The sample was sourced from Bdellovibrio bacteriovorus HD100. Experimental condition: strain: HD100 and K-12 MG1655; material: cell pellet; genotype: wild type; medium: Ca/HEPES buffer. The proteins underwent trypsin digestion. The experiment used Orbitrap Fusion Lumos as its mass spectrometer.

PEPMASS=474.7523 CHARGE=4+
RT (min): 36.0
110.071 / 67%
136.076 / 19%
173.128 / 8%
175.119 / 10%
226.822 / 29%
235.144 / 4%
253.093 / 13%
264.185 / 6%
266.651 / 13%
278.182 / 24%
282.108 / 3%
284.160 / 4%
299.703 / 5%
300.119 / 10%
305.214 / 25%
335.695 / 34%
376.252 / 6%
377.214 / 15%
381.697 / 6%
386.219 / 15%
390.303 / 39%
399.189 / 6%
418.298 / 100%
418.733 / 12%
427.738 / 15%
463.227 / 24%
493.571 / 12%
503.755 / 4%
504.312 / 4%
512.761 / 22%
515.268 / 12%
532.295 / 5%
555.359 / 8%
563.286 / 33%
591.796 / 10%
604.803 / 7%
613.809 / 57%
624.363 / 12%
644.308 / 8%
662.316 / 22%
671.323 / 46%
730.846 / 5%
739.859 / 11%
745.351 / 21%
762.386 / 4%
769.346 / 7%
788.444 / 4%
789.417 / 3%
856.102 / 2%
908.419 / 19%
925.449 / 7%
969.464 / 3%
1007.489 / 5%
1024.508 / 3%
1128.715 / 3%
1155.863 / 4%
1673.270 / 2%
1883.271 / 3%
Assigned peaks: 110.07 -> imm. H; 136.08 -> imm. Y; 175.12 -> y1; 253.09 -> int(HD); 266.65 -> y4++; 278.18 -> b2++; 305.21 -> cleaved tag; 335.70 -> b3++; 377.21 -> b4-H2O++; 381.70 -> y6++; 386.22 -> b4++; 390.30 -> a1; 418.30 -> b1; 427.74 -> b5-H2O++; 463.23 -> y7++; 493.57 -> y12+++; 503.76 -> y8-H2O++; 512.76 -> y8++; 515.27 -> y4-NH3; 532.30 -> y4; 555.36 -> b2; 563.29 -> y9++; 604.80 -> y10-H2O++; 613.81 -> y10++; 644.31 -> y5-NH3; 662.32 -> y11-H2O++; 671.32 -> y11++; 730.85 -> y12-H2O++; 739.86 -> y12++; 762.39 -> y6; 908.42 -> y7-NH3; 925.45 -> y7; 1007.49 -> y8-NH3; 1024.51 -> y8
Possible peptides:
  [TMTpro]-IHDTTVYTESNRR (prob. 99%)
Mods: a TMTpro tag on the N-terminus; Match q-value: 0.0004; From protein: Glycine zipper 2TM domain-containing protein (Bd1047, Q6MP21); Location: 246-258